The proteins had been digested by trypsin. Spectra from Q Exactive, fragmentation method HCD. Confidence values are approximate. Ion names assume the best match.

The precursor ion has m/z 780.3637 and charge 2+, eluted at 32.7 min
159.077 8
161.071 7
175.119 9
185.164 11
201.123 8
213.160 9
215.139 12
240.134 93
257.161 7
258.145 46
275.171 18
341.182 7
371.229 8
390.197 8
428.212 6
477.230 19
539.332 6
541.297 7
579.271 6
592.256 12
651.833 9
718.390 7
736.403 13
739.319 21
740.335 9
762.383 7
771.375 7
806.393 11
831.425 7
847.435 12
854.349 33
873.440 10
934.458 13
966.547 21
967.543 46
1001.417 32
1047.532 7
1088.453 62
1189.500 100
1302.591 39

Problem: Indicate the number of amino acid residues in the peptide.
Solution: 14 amino acid residues.

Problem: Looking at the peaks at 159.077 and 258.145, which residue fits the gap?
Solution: The difference is 99.068, which corresponds to valine (V), residue mass 99.068.

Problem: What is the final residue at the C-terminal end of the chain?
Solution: Lysine, written K.

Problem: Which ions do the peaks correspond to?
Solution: b2 (159.077); internal VL-CO (185.164); internal TV (201.123); internal VL (213.160); internal LT (215.139); b3-H2O (240.134); y2-H2O (257.161); b3 (258.145); y2 (275.171); b4 (371.229); y3 (390.197); y4 (477.230); b6-H2O (541.297); y5 (592.256); y6 (739.319); y7 (854.349); y8 (1001.417); y9 (1088.453); y10 (1189.500); y11 (1302.591)

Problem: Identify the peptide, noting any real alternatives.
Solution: GTVLTSFDFDSDQK (99%)

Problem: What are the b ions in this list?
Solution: b2, b3 and b4.

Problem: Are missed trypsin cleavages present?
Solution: No missed cleavages.

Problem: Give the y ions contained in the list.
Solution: y2, y3, y4, y5, y6, y7, y8, y9, y10 and y11.